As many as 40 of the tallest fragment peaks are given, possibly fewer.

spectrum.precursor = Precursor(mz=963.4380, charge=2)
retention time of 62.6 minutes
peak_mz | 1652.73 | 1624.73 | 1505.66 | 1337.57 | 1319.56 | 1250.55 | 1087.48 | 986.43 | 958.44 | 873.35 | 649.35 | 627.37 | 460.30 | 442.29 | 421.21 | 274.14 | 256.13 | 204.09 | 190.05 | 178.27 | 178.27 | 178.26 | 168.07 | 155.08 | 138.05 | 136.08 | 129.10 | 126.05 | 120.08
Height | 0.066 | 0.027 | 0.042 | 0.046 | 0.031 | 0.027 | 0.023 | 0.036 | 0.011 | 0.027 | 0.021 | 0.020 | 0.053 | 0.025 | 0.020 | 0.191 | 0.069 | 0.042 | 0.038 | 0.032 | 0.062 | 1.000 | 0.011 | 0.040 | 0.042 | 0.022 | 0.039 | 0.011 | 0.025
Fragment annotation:
ion	m/z
y3+	274.14
y4+	421.21
b8+	873.35
b9+	986.43
b10+	1087.48
b11+	1250.55
b12+	1337.57
b14+	1505.66
b15+	1652.73
y3-H2O+	256.13
b12-H2O+	1319.56
a9+	958.44
a15+	1624.73
imm(F)	120.08
imm(Y)	136.08
Leading candidate: NNADGTYHITYSPAFPGT
Assignment confidence: probable, 90%
Mods: none
Chemical formula: C86H120N22O29
Theoretical neutral mass: 1924.8592 Da
Error: +1.2 ppm
Bond coverage: 7 of 17
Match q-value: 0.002
Source protein: Filamin-C (FLNC, Q14315)
Location: 1206-1223
Protein's organism: Homo sapiens
Observed mass: 1924.861 Da

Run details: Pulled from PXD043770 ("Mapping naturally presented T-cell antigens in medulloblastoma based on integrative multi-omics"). The sample derives from Homo sapiens. Conditions of this sample: material: brain tumor tissue; clinical group: medulloblastoma; extract: HLA class II immunoprecipitation (Tü39 and L243). Digestion protocol: none (no protease). The instrument in this experiment was Orbitrap Fusion Lumos; ions were fragmented by HCD.